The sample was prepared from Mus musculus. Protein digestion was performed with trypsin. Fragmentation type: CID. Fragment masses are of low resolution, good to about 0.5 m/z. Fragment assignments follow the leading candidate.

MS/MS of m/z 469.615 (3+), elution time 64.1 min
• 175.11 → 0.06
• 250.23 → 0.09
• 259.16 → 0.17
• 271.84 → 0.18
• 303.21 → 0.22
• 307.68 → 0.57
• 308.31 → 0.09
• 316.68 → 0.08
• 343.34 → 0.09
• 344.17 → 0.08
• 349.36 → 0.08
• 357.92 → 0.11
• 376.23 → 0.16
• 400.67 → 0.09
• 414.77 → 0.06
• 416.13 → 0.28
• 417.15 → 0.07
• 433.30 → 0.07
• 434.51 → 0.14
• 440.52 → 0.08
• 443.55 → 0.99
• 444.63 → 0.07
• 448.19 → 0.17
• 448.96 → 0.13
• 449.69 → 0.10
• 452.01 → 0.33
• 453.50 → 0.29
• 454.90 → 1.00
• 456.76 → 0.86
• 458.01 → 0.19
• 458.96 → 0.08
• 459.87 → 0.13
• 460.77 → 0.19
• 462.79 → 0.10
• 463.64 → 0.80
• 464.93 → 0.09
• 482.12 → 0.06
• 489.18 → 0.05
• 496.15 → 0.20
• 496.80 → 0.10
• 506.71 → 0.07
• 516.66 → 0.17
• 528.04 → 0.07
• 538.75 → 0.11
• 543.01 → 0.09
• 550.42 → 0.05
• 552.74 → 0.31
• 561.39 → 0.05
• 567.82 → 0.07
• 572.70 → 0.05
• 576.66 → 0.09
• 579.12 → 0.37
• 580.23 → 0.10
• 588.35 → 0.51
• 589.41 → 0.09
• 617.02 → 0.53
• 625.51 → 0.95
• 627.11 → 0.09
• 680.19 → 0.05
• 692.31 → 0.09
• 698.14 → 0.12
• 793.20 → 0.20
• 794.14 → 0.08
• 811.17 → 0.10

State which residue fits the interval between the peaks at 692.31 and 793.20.
Gap of 100.89 observed, consistent with residue mass 101.05 for threonine (T).

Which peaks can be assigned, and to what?
y1 175.11, y3 303.21, y4 416.13, y5 579.12, y6 692.31, y7 793.20, y8++ 454.90, b2++ 250.23, b3++ 307.68, b5++ 414.77, b6++ 496.15, b7++ 552.74, b8++ 588.35, b9++ 617.02, b2-NH3 482.12, p-H2O+++ 463.64, y4 M+1 417.15, y5 M+1 580.23, y7 M+1 794.14

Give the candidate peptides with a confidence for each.
(tmt)-IRDTLYIAGR
How sure: 0.99

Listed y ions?
y1, y3, y4, y5, y6, y7 and y8.

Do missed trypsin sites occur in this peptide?
The number of missed sites is 1: after R2.

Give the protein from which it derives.
Semaphorin-6D (Sema6d, Q76KF0), residues 65 to 74.

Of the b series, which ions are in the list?
b2, b3, b5, b6, b7, b8 and b9.